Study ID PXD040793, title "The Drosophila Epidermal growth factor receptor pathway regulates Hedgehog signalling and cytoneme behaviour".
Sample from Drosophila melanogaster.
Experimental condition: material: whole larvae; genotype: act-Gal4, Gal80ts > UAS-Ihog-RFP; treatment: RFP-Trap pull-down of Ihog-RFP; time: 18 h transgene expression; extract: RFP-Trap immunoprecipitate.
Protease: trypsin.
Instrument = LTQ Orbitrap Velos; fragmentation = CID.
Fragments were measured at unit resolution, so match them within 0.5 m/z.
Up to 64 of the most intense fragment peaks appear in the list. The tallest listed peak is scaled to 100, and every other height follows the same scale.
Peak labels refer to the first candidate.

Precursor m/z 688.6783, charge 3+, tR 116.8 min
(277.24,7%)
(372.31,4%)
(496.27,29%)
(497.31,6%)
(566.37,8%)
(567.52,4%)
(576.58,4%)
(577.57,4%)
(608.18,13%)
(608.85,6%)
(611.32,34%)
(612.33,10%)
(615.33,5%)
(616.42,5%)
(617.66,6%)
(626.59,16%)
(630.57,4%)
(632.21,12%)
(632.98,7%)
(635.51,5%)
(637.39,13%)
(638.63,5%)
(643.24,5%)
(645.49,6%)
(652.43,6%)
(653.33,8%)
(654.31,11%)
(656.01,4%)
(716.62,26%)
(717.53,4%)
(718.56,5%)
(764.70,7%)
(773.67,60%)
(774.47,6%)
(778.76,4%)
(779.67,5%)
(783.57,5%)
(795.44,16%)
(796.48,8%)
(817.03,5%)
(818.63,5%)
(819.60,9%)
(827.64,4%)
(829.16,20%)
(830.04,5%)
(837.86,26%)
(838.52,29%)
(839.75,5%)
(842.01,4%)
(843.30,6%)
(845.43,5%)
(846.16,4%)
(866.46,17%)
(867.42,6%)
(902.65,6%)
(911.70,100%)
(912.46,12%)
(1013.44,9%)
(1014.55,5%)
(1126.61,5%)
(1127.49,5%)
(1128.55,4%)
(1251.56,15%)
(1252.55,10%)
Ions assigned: y4 at 496.27; y4+i at 497.31; y16(3+) at 608.18; y5 at 611.32; y5+i at 612.33; b5-H2O at 615.33; b11-H2O(2+) at 626.59; y11(2+) at 632.21; b11(2+) at 635.51; y13(2+) at 716.62; y14(2+) at 773.67; y7 at 795.44; y7+i at 796.48; b15-H2O(2+) at 819.60; y15(2+) at 837.86; y8 at 866.46; y8+i at 867.42; y16(2+) at 911.70; y9 at 1013.44; y9+i at 1014.55; y10 at 1126.61; b11-H2O at 1251.56; b11-H2O+i at 1252.55
Match: ELFENAPHLFAIADSAYR 0.99
Elemental formula: C95H138N24O28 | Theoretical neutral mass: 2063.0112 Da | Error: +0.9 ppm | Cleavages seen: 11 of 17 | Neutral mass: 2063.013 Da